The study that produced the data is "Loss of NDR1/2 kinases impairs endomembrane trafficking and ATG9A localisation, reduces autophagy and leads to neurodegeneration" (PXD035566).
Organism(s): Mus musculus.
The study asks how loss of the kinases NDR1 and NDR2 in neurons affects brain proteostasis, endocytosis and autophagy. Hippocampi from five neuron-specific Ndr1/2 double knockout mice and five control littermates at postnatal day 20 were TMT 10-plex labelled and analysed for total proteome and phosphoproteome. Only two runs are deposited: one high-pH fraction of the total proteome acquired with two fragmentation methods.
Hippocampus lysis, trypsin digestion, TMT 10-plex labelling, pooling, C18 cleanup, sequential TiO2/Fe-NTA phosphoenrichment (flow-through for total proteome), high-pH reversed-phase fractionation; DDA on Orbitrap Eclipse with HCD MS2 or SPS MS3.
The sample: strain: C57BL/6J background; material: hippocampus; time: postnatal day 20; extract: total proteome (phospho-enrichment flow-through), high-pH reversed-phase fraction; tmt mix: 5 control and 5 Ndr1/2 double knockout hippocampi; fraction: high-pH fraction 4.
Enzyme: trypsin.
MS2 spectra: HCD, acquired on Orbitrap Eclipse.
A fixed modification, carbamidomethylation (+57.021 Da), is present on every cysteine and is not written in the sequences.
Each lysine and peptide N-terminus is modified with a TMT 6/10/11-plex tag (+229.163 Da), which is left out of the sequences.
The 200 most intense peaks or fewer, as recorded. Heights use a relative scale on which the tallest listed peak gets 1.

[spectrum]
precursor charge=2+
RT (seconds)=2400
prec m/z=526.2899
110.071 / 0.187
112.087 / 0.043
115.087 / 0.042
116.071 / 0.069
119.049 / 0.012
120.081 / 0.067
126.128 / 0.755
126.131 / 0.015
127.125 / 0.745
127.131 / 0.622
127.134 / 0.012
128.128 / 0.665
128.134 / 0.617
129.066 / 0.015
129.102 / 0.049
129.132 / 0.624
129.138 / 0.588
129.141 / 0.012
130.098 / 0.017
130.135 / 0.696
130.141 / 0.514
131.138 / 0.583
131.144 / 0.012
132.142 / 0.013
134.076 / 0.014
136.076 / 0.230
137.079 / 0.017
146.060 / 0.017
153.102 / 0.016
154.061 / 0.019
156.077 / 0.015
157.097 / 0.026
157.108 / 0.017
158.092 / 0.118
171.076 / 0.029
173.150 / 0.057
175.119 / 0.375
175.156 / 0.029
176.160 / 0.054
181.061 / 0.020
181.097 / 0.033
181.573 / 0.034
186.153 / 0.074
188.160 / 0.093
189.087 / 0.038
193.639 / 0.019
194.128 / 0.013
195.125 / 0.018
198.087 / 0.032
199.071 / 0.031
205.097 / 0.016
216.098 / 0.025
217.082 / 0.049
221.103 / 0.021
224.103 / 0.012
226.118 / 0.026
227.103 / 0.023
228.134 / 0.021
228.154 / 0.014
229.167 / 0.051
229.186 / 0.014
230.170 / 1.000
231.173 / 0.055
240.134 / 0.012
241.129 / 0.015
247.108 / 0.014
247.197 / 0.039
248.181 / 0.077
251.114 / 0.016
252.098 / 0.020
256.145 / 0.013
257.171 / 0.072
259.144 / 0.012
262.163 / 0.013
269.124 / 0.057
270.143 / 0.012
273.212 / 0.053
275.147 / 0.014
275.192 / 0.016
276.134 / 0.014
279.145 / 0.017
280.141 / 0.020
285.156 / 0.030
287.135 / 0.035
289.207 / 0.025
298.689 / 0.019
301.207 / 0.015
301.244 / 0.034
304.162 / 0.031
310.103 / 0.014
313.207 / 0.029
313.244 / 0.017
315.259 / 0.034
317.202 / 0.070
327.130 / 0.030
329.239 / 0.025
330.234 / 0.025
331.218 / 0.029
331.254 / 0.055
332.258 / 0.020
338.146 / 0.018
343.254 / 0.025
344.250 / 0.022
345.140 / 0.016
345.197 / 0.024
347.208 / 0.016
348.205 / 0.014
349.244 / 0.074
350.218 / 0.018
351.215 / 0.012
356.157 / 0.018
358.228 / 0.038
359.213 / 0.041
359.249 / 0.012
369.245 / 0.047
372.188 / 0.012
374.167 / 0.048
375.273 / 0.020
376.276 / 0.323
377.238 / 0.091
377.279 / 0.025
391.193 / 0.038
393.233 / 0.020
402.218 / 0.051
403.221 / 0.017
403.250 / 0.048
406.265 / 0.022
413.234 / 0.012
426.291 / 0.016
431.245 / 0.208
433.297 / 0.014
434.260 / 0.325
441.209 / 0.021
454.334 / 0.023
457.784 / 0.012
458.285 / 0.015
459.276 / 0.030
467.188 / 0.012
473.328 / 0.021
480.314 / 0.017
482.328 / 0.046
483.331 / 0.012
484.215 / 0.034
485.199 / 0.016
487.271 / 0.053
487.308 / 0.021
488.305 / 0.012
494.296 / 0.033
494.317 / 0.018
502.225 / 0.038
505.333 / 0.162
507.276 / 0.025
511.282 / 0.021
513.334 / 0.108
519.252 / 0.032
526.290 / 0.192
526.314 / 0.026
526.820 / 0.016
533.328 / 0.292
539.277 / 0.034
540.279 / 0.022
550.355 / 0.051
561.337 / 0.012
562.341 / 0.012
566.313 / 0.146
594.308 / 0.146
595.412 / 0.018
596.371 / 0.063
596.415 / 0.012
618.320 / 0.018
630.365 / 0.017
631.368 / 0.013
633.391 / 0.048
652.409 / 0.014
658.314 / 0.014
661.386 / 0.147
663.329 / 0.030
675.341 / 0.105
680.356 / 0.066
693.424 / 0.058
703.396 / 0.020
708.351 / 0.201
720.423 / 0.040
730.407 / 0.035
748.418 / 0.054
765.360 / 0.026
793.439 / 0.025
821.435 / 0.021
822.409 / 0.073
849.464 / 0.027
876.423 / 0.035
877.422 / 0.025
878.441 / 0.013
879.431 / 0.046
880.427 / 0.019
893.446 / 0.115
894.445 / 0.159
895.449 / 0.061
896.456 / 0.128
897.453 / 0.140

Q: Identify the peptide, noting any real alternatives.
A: FGVQSER (99%)

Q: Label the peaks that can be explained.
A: imm(R-NH3) = 112.09, imm(F) = 120.08, tag reporter = 126.13, tag reporter = 126.13, tag reporter = 127.13, tag reporter = 127.13, tag reporter = 127.13, tag reporter = 128.13, tag reporter = 128.13, tag reporter = 129.13, tag reporter = 129.14, tag reporter = 129.14, tag reporter = 130.14, tag reporter = 130.14, tag reporter = 131.14, tag reporter = 131.14, tag reporter isotope = 132.14, y1-H2O = 157.11, y1-NH3 = 158.09, y1 = 175.12, whole tag = 230.17, whole tag isotope = 231.17, internal GVQ = 285.16, y2-NH3 = 287.14, y2 = 304.16, internal QSE-H2O = 327.13, internal QSE = 345.14, a1 = 349.24, internal GVQS = 372.19, y3-NH3 = 374.17, b1 = 377.24, y3 = 391.19, a2 = 406.27, b2 = 434.26, y4-NH3 = 502.23, a3 = 505.33, y4 = 519.25, prec++ = 526.29, b3 = 533.33, y5 = 618.32, a4 = 633.39, y6-NH3 = 658.31, b4 = 661.39, y6 = 675.34, a5 = 720.42, b5-H2O = 730.41, b5 = 748.42